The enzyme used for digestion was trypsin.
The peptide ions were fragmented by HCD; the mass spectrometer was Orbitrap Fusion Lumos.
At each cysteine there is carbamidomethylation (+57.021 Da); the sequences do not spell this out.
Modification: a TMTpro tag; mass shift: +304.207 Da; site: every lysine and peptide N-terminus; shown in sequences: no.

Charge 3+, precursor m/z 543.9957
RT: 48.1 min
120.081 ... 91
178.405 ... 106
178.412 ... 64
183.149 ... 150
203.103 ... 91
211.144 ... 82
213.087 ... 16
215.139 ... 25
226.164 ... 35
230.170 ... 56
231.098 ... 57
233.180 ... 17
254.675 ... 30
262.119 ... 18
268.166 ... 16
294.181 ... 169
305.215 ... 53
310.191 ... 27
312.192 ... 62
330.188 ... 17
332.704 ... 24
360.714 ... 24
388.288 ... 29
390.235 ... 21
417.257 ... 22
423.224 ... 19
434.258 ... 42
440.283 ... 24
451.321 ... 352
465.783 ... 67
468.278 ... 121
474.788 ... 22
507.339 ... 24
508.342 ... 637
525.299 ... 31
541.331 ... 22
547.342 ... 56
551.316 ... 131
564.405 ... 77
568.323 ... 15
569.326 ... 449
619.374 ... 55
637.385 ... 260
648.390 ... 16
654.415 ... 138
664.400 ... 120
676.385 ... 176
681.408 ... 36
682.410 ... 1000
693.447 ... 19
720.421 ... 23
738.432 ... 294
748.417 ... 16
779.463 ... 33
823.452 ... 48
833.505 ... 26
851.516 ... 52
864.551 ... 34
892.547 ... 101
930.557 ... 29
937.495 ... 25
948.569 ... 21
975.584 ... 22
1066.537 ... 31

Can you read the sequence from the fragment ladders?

Since the precursor at m/z 543.9957 has charge 3+, its neutral mass is 1628.965 Da.

y-ion ladder, read starting at the C-terminus, from H2O plus a proton (19.018):
y1 451.321: +432.303 = K(+304.21)
y2 508.342: +57.021 = G
y3 637.385: +129.043 = E
y4 738.432: +101.047 = T
y5 851.516: +113.084 = L/I
y6 948.569: +97.053 = P
MH+ minus the last y ion: 681.40 = a gap of unknown composition

b ions, from the N-terminus, starting at a proton (1.007):
b1 468.278: +467.271 = Y with the terminal +304.21
b2 569.326: +101.048 = T
b3 682.410: +113.084 = L/I
b4 779.463: +97.053 = P
b5 892.547: +113.084 = L/I

For the matched peptide, YTLPLTEGK, the calculated mass is 1628.963 Da. Caveat: nothing in these steps tells L from I.

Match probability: 0.99
Fragment ions: 183.149 internal LP-CO; 203.103 internal TE-CO; 211.144 internal LP; 213.087 internal TE-H2O; 215.139 internal TL; 226.164 y1++; 231.098 internal TE; 254.675 y2++; 294.181 internal TLP-H2O; 305.215 cleaved tag; 310.191 y3-H2O++; 312.192 internal TLP; 360.714 y4-H2O++; 417.257 y5-H2O++; 440.283 a1; 451.321 y1; 465.783 y6-H2O++; 468.278 b1; 474.788 y6++; 508.342 y2; 541.331 a2; 551.316 b2-H2O; 569.326 b2; 619.374 y3-H2O; 637.385 y3; 654.415 a3; 664.400 b3-H2O; 682.410 b3; 720.421 y4-H2O; 738.432 y4; 779.463 b4; 833.505 y5-H2O; 851.516 y5; 864.551 a5; 892.547 b5; 930.557 y6-H2O; 948.569 y6; 975.584 b6-H2O
Looks chimeric with: ELEFNEIK/3 at m/z 543.98, with 547.342 b2; 564.405 y2; 676.385 b3; 693.447 y3; 823.452 b4; 937.495 b5; 1066.537 b6